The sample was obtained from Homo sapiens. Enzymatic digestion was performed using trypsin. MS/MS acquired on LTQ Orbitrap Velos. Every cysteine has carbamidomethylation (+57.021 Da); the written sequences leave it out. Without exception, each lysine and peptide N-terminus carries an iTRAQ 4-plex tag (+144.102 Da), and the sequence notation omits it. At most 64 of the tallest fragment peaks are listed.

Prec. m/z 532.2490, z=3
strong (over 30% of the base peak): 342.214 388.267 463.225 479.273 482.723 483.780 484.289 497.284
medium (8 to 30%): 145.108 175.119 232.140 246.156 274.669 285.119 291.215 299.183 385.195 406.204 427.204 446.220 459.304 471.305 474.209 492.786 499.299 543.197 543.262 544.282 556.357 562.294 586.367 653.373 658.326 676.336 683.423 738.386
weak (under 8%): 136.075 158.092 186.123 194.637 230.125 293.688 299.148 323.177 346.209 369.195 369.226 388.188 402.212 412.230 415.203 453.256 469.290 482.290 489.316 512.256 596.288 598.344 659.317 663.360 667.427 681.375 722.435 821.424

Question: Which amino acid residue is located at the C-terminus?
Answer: R (arginine).

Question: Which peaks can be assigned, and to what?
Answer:
175.119: y1 +R
232.140: y2 +G
406.204: y4 +SS
463.225: y5 +G
562.294: y6 +V
676.336: y7 +N
299.183: b2 +PG
497.284: b4 +PT
738.386: b7 +PSG
158.092: y1-NH3
544.282: y6-H2O
658.326: y7-H2O
479.273: b4-H2O
663.360: b6-H2O
821.424: b8-H3PO4
469.290: a4
145.108: tag ion

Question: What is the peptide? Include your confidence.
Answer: PGPTPSGT(+79.97)NVGSSGR
Match confidence: 0.95

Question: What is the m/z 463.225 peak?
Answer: m/z 463.225 is y5: the last 5 residues (GSSGR), charge 1+.

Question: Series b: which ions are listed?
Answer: b2, b4 and b7.

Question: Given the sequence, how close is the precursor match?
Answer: With a calculated m/z of 532.2496, the error comes to -1.1 ppm.

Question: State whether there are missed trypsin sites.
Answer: No missed cleavages.